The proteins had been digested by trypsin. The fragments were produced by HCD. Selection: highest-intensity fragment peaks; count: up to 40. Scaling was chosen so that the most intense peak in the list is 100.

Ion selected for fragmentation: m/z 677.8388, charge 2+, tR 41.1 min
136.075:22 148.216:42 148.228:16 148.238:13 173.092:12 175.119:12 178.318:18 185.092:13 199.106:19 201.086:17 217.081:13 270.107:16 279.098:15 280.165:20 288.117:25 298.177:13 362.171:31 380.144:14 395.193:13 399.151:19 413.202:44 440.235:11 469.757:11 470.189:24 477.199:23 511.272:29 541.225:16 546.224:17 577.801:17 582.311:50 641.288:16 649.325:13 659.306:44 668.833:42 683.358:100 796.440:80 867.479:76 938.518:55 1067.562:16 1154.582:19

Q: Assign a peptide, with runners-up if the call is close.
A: EASEAALTAAQHR
Match confidence: 99%

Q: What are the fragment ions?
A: {"y1": 175.119, "y3": 440.235, "y4": 511.272, "y5": 582.311, "y6": 683.358, "y7": 796.440, "y8": 867.479, "y9": 938.518, "y9 2+": 469.757, "y10": 1067.562, "y11": 1154.582, "y11 2+": 577.801, "b2": 201.086, "b3": 288.117, "b3-H2O": 270.107, "b4-H2O": 399.151, "b5-H2O": 470.189, "b6-H2O": 541.225, "a2": 173.092, "prec-H2O 2+": 668.833, "int SE": 217.081}

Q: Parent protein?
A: Cell polarity protein, Tea1 (Rt10032_c05g2231, A0A511KFM6, Rhodotorula toruloides), residues 981 to 993 (not unique: other genes encoding it, 2).